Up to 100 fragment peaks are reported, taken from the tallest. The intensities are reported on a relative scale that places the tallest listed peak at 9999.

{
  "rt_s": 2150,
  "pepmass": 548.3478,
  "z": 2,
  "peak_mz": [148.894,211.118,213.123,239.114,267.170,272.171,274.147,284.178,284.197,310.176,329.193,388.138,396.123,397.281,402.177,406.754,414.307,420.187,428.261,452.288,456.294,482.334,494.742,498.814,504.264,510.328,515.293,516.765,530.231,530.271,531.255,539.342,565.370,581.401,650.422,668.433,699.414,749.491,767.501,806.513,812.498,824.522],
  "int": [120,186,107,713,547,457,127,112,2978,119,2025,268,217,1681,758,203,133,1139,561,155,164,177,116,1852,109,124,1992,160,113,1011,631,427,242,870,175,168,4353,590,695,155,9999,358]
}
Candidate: VK[Propionyl]IK[Propionyl]SVGPR
How sure: 0.90
Formula: C50H90N14O13 | Calculated monoisotopic mass: 1094.6812 Da | Precursor error: -0.1 ppm | Explained intensity: 82% | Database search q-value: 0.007 | From protein: Deoxyribonuclease/rho motif-related TRAM domain containing protein (NVIE_009570, A0A060HET4) | Order taken from the database: P8-R9
Ions assigned: 267.170 -> b2-NH3, 272.171 -> y2, 284.197 -> b2, 329.193 -> y3, 397.281 -> b3, 406.754 -> y7^2+, 428.261 -> y4, 452.288 -> b8-H2O^2+, 482.334 -> K[Propionyl]IK[Propionyl] internal, 498.814 -> y8^2+, 515.293 -> y5, 539.342 -> precursor-H2O^2+, 581.401 -> b4, 650.422 -> b5-H2O, 668.433 -> b5, 699.414 -> y6, 749.491 -> b6-H2O, 767.501 -> b6, 806.513 -> b7-H2O, 812.498 -> y7, 824.522 -> b7

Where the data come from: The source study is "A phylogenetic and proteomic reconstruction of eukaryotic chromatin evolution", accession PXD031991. Sample details: organism: Acanthamoeba castellanii; extract: acid-extracted histones. The protein sample was treated with trypsin for digestion. The mass spectrometer used was Orbitrap Fusion Lumos, with CID as the fragmentation method.